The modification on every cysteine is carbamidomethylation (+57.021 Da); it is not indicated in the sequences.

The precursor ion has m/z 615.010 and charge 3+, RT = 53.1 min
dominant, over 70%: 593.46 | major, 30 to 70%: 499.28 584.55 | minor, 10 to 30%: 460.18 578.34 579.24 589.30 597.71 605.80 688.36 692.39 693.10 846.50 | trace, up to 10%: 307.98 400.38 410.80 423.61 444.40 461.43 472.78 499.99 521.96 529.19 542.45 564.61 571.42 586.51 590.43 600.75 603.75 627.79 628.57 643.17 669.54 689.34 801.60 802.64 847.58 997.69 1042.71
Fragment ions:
* 460.18 = y4
* 499.28 = y9++
* 571.42 = y5-H2O
* 578.34 = b10++
* 589.30 = y5
* 590.43 = y5 isotope
* 597.71 = y11-H2O++ or y11-NH3++
* 627.79 = b11++
* 688.36 = y6
* 689.34 = y6 isotope
* 692.39 = b12++
* 801.60 = y7
* 846.50 = b7
* 847.58 = b7 isotope
* 997.69 = y9
* 1042.71 = b9
Plausible peptides:
1. YVRVNDVPVLVEPSTR (prob. 0.90)
Mods: none
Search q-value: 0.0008
Order taken from the database: Y1-V7, P8-V9, P13-R16

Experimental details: Digestion was done with trypsin. The instrument used was LTQ Orbitrap Elite. The fragment scans are low resolution (about ±0.5 m/z).